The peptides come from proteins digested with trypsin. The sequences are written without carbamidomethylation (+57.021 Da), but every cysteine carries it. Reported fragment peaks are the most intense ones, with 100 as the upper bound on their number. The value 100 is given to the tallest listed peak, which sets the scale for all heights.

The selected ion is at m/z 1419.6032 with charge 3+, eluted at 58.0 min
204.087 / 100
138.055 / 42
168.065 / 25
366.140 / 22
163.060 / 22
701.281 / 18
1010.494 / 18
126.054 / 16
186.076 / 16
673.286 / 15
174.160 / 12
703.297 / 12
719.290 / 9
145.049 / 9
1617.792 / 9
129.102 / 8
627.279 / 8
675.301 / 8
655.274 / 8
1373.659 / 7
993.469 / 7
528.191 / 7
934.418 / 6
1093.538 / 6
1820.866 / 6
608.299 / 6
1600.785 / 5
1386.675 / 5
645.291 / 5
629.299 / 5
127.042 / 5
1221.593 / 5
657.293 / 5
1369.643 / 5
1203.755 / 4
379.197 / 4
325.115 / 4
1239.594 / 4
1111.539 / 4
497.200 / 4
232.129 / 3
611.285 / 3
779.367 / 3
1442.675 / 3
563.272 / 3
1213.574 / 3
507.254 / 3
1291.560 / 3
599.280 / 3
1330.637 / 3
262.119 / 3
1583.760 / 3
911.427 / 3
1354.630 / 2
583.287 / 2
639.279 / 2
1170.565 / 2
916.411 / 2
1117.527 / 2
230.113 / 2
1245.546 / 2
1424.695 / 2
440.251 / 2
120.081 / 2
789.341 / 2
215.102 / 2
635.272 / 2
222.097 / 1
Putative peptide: AYTINSFNVTQFNV carrying about 2637 Da of N-glycan of unsettled composition, taking the precursor as the M+2 isotope peak
Posterior probability: 0.90
Neutral mass: 4255.788 Da
Ion assignments:
204.087: HexNAc oxonium
138.055: HexNAc fragment oxonium
168.065: HexNAc-2H2O oxonium
366.140: HexHexNAc oxonium
1010.494: b9
186.076: HexNAc-H2O oxonium
1617.792: Y0
993.469: b9-17
528.191: Hex2HexNAc oxonium
1093.538: b10-18
1820.866: Y1
608.299: y5
1386.675: b12
1221.593: b11-18
1369.643: b12-17
379.197: y3
1239.594: b11
1111.539: b10
232.129: y2
779.367: b7-18
563.272: b5
507.254: y4
262.119: int(FN)
911.427: b8
230.113: int(TQ)
120.081: immonium F
215.102: y2-17